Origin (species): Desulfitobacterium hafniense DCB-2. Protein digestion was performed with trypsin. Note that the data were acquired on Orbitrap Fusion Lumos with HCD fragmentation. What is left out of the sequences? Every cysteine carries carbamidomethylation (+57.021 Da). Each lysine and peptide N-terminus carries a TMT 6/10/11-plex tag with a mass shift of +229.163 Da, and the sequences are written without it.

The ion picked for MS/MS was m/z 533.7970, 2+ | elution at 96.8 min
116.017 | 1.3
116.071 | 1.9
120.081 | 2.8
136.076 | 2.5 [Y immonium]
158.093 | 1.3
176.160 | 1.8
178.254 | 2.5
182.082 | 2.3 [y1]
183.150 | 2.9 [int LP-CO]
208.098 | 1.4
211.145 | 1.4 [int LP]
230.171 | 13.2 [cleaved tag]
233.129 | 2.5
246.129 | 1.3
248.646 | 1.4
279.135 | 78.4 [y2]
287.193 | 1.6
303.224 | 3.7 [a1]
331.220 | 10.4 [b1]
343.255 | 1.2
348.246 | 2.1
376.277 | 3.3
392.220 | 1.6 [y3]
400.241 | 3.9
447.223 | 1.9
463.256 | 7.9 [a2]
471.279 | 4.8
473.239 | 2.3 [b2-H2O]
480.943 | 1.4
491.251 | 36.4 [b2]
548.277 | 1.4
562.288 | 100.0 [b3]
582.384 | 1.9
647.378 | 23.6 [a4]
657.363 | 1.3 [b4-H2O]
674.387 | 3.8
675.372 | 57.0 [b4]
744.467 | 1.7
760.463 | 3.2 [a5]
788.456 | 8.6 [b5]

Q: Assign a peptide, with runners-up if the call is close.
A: TCAILPY, high

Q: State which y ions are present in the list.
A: y1, y2 and y3.

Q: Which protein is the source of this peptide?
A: Gamma-glutamyl phosphate reductase (proA, B8FUB6), residues 294 to 300.